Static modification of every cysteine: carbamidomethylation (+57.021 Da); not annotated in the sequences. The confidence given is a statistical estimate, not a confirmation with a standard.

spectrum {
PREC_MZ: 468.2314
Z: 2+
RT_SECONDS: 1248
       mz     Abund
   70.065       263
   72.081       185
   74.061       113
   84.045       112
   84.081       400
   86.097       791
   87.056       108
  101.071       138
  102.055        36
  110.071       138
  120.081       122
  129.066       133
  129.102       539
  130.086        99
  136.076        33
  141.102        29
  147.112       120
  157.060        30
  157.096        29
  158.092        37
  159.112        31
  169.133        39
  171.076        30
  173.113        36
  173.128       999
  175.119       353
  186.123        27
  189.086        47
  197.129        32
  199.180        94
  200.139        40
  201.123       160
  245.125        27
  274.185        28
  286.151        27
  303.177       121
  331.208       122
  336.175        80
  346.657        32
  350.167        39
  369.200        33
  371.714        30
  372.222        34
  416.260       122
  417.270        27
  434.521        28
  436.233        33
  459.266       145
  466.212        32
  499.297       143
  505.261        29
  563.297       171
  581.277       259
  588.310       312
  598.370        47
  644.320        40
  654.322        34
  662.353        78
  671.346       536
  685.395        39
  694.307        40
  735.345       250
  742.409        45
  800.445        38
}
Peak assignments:
  175.119 y1 +R
  274.185 y2 +V
  331.208 y3 +G
  459.266 y4 +Q
  588.310 y5 +E
  735.345 y6 +M[Oxidation]
  201.123 b2 +SL
  158.092 y1-NH3
  671.346 y6-CH4SO
  173.128 a2
  436.233 p-CH4SO++
  129.102 internal-GV-CO
  157.096 internal-GV
  72.081 imm V
  84.045 imm E-H2O
  86.097 imm L/I
  101.071 imm Q
  102.055 imm E
Proposed sequence: SLM[Oxidation]EQGVR (fairly high)
PTMs: oxidation on M3; Molecular formula: C37H66N12O14S; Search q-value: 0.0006; Organism: Mytilus edulis; Precursor neutral mass: 934.448 Da

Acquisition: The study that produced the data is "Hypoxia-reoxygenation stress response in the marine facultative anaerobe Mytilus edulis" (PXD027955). Species sampled: Mytilus edulis. Recorded for this sample: material: digestive gland mitochondria; extract: phosphoprotein enrichment; treatment: hypoxia-reoxygenation (10 min anoxia, 15 min reoxygenation). The peptides come from proteins digested with trypsin. Recorded on Q Exactive.